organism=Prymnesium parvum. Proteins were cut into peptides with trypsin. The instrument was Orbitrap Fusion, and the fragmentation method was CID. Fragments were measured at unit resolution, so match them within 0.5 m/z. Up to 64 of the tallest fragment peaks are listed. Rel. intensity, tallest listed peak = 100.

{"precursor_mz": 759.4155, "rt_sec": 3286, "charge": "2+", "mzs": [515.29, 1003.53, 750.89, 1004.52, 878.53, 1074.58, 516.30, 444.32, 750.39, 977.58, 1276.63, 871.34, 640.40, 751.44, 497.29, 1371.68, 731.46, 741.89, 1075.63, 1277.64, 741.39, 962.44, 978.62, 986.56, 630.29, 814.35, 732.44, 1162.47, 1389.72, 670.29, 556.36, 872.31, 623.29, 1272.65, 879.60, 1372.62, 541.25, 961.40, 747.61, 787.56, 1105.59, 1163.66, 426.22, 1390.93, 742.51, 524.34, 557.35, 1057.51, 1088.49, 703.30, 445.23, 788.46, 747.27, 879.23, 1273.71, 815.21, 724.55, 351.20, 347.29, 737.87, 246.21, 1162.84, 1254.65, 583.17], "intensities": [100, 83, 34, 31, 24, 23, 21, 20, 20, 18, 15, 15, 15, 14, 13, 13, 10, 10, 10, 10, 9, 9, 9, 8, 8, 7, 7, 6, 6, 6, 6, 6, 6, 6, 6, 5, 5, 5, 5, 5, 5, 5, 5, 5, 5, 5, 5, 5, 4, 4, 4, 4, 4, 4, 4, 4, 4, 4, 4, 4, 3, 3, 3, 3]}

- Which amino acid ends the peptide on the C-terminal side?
  Lysine [K].

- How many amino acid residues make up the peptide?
  14 residues.

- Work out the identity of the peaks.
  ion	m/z
y2	246.21
y3	347.29
y4	444.32
y5	515.29
y6	630.29
y7	731.46
y8	878.53
y9	977.58
y10	1105.59
y12	1276.63
y13	1389.72
b5	541.25
b6	640.40
b7	787.56
b9	1003.53
b10	1074.58
b12	1272.65
b13	1371.68
y4-H2O	426.22
y5-H2O	497.29
y10-NH3	1088.49
b5-NH3	524.34
b6-NH3	623.29
b9-NH3	986.56
b10-NH3	1057.51
b12-H2O	1254.65
precursor-H2O++	750.89
y4 iso1	445.23
y5 iso1	516.30
y9 iso1	978.62
b9 iso1	1004.52
b10 iso1	1075.63
b12 iso1	1273.71
y12 iso1	1277.64
b13 iso1	1372.62

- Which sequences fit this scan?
  KLNGQVFTDAPTVK
How sure: 0.99
Also possible: nothing close